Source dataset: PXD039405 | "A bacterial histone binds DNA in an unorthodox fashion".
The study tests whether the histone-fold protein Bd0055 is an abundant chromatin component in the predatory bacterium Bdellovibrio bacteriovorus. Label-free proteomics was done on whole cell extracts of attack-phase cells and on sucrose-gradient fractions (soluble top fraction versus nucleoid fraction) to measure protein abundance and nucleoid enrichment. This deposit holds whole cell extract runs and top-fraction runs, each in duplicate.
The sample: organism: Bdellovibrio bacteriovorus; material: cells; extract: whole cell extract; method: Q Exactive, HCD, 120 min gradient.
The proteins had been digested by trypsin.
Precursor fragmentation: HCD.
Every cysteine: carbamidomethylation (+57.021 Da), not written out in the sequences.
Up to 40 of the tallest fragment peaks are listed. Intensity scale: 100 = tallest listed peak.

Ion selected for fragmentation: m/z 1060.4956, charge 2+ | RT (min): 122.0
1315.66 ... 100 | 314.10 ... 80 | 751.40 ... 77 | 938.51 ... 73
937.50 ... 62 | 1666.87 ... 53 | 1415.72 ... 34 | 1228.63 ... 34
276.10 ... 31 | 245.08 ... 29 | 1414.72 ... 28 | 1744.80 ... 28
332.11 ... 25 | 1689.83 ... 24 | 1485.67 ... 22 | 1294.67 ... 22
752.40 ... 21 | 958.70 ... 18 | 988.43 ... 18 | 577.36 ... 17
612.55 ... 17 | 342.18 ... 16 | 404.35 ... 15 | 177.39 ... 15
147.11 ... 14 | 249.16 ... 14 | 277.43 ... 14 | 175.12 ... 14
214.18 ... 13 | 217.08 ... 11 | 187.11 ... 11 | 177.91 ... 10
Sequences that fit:
1) DESVGAM[+15.9949]VSYQSVTFDQLK: near certain, 99%
PTMs: oxidation on M7 | Molecular formula: C91H142N22O34S | Monoisotopic mass: 2118.9780 Da | Explained intensity: 66% | Cleavages seen: 9 of 18 | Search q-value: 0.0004 | Source protein: Uncharacterized protein (Bd2436, Q6MKF8) | Protein positions: 575-593 | Stretches of unproven order: D1-E2, G5-M7, Y10-Q11, S12-V13, T14-L18
Marked peaks: 147.11 y1, 187.11 internal SV, 217.08 a2, 245.08 b2, 276.10 internal GAM[+15.9949], 314.10 b3-H2O, 332.11 b3, 751.40 y6, 937.50 y8, 938.51 y8 M+1, 1228.63 y10, 1315.66 y11, 1414.72 y12, 1415.72 y12 M+1, 1689.83 y15